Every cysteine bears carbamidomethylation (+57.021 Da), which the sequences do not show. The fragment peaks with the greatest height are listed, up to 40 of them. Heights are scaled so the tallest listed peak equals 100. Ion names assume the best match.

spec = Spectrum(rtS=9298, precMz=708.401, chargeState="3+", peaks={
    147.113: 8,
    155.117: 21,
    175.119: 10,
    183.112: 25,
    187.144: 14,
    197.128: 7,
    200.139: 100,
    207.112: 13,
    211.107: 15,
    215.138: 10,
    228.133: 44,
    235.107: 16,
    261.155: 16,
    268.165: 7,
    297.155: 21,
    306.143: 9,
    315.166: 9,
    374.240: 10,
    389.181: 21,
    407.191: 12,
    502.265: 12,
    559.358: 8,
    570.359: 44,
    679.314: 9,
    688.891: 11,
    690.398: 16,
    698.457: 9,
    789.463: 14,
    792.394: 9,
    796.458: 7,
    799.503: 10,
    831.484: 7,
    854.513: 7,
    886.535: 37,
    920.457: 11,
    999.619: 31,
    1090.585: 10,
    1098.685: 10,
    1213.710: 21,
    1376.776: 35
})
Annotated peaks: 147.113 y1 | 187.144 internal-TI-CO | 197.128 internal-PV | 200.139 a2 | 207.112 internal-SF-CO | 211.107 b2-NH3 | 215.138 internal-TI | 228.133 b2 | 235.107 internal-SF | 261.155 y2 | 297.155 b3-H2O | 306.143 internal-SFA | 315.166 b3 | 374.240 y3 | 407.191 internal-SFAT | 570.359 y5 | 688.891 y12^2 | 698.457 y6 | 799.503 y7 | 831.484 y15^2 | 886.535 y8 | 999.619 y9 | 1098.685 y10 | 1213.710 y11 | 1376.776 y12
Top candidate: NLSFATIYDVLSTKPVLNK (0.90)
Elemental formula: C98H159N23O29
Theoretical neutral mass: 2122.1674 Da
Bond coverage: 14 of 18
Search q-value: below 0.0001
Protein match: Acid ceramidase (Asah1, Q9WV54)
Precursor neutral mass: 2122.181 Da
Order not fixed by the main ion series: N1-L2, A5-I7, P15-V16
Probably co-isolated: VQHQDALQISDVVMASLLR, charge 3, m/z 708.38; its peaks: 175.119 y1 | 559.358 y5 | 679.314 b6 | 690.398 y6 | 789.463 y7 | 792.394 b7 | 920.457 b8 | 1090.585 y10

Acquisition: The sample comes from Mus musculus. The study asks how loss of the adaptor protein GRB2 in microglia affects brain development and cerebrospinal fluid homeostasis. Whole brains from control (Grb2 fl/fl) mice and hydrocephalic mice with microglia-specific Grb2 deletion (Cx3cr1-Cre Grb2 fl/fl) were compared by label-free proteomics. Sample details: material: whole brain; genotype: wild type (Grb2 fl/fl control). The digesting enzyme was trypsin. MS/MS on Q Exactive Plus, fragmentation by HCD.